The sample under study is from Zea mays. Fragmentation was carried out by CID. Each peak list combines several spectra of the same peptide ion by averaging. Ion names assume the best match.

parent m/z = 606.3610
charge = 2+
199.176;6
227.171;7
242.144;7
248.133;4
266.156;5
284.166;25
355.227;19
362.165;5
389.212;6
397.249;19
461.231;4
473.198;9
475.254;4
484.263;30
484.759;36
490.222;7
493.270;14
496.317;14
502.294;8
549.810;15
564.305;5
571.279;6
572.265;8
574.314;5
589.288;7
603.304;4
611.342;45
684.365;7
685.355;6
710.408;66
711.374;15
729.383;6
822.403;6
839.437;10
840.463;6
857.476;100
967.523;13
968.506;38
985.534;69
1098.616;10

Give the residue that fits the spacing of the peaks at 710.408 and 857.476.
The difference is 147.068, which corresponds to phenylalanine (F), residue mass 147.068.

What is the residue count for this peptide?
10 residues.

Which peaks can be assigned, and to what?
284.166: y2 +HK | 397.249: y3 +I | 496.317: y4 +V | 611.342: y5 +D | 710.408: y6 +V | 857.476: y7 +F | 985.534: y8 +Q | 493.270: y8 2+ | 1098.616: y9 +L | 549.810: y9 2+ | 227.171: b2 +LL | 355.227: b3 +Q | 502.294: b4 +F | 266.156: y2-H2O | 967.523: y8-H2O | 968.506: y8-NH3 | 484.263: y8-H2O 2+ | 484.759: y8-NH3 2+ | 199.176: a2 | 242.144: internal LQ | 362.165: internal FVD | 389.212: internal LQF | 461.231: internal FVDV | 490.222: internal QFVD

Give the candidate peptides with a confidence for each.
LLQFVDVIHK
Chance of being right: 99%
Other contenders: none

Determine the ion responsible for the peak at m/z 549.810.
m/z 549.810 is labelled y9 2+, which refers to the last 9 residues (LQFVDVIHK), charge 2+.

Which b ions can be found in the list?
b2, b3 and b4.